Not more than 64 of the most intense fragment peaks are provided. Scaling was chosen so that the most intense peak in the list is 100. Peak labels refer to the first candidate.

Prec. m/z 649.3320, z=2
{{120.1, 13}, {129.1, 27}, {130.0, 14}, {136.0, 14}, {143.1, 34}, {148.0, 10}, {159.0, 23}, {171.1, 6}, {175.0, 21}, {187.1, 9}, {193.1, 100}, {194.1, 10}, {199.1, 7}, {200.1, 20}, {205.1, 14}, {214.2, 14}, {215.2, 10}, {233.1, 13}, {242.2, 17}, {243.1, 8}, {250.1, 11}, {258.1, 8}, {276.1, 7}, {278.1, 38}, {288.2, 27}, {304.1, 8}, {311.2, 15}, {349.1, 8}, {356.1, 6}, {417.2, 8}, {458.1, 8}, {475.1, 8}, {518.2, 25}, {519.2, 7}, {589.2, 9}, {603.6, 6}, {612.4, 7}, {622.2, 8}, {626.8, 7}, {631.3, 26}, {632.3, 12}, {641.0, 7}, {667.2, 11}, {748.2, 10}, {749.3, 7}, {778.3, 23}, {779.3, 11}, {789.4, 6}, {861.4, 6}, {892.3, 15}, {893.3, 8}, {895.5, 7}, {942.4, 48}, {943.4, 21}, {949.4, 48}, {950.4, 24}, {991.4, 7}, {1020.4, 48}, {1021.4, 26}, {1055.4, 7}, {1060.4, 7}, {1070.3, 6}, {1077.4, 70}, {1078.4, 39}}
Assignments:
- y1, 175.0
- y2, 288.2
- y3, 417.2
- y4, 518.2
- y5, 631.3
- y6, 778.3
- y7, 892.3
- y8, 949.4
- y8^2+, 475.1
- y9, 1020.4
- y10, 1077.4
- b2, 278.1
- b3, 349.1
- b6, 667.2
- y10-17, 1060.4
- a1, 193.1
- a2, 250.1
- immonium F, 120.1
- immonium Y, 136.0
- y4 isotope, 519.2
- y5 isotope, 632.3
- y6 isotope, 779.3
- y7 isotope, 893.3
- y8 isotope, 950.4
- y9 isotope, 1021.4
- y10 isotope, 1078.4
Likeliest peptide: [+57.0215]-YGAGNFITELR
Posterior probability: 0.80
Close rivals: none of these (prob. 0.20)
Measured neutral mass: 1296.649 Da

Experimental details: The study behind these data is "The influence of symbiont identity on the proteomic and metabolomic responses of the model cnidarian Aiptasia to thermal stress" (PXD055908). The sample analysed here came from Exaiptasia diaphana. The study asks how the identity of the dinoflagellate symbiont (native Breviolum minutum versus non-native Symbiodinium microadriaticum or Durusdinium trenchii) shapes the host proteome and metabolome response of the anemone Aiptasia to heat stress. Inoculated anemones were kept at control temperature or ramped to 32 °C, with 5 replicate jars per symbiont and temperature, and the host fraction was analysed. The sample: material: host tissue fraction (symbionts removed). The protease here was trypsin. Spectra were recorded on Orbitrap Fusion Lumos using HCD fragmentation. Low-resolution MS/MS; allow 0.5 m/z on fragment masses.